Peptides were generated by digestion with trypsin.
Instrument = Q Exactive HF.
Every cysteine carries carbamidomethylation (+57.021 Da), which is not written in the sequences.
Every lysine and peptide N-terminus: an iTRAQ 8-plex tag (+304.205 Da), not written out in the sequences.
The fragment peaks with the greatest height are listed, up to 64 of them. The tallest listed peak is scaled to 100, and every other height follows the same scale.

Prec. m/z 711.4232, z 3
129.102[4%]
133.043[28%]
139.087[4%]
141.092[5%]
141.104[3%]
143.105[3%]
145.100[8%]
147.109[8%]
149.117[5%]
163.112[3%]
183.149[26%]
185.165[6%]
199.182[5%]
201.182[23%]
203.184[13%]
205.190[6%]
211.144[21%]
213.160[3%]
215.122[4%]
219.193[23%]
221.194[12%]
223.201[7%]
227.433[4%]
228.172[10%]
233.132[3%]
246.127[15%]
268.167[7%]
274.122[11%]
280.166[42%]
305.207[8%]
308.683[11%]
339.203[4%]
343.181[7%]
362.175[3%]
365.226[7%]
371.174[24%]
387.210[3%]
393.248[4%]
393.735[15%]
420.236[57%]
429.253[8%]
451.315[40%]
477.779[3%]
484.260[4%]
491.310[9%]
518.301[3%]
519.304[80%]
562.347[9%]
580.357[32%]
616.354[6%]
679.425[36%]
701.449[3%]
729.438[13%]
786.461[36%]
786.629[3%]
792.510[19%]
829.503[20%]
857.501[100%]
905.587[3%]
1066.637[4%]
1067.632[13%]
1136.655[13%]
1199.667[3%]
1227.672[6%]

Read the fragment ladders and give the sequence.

The precursor, m/z 711.4232 with charge state 3+, has neutral mass 2131.248 Da.

Start at 19.018 (water plus a proton) and follow the y series from the C-terminus:
y1 451.315: +432.297 = K(+304.21)
y2 580.357: +129.042 = E
y3 679.425: +99.068 = V
y4 792.510: +113.085 = L/I
y5 905.587: +113.077 = L/I
Last y -> MH+ (whole peptide): 1226.67 = a gap, left open

In the b series, reading runs from the N-terminus and begins at a proton (1.007):
b1 420.236: +419.229 = D with the terminal +304.21
b2 519.304: +99.068 = V
b3 616.354: +97.050 = P
b4 729.438: +113.084 = L/I
b5 786.461: +57.023 = G
b6 857.501: +71.040 = A
b8 1067.632: +210.131 = possibly L/I + P
b9 1227.672: +160.040 = C(+57.02)

Partial sequence: DVPLGA<210.131>CLLVEK. Leu and Ile weigh the same, so both are written L.

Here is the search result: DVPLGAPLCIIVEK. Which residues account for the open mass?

210.131: PL, 210.137 by calculation
Whole peptide: calculated 2131.254 Da, measured 2131.248.

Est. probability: 0.99
Peak identities: Imm-C(cam) 133.04 | PL-CO internal 183.15 | PL internal 211.14 | LC-CO internal 246.13 | LC internal 274.12 | PLC internal 371.17 | b1+ 420.24 | y1+ 451.32 | a2+ 491.31 | b2+ 519.30 | y2-H2O+ 562.35 | y2+ 580.36 | b3+ 616.35 | y3+ 679.43 | a4+ 701.45 | b4+ 729.44 | b5+ 786.46 | y4+ 792.51 | a6+ 829.50 | b6+ 857.50 | y5+ 905.59 | b8+ 1067.63 | a9+ 1199.67 | b9+ 1227.67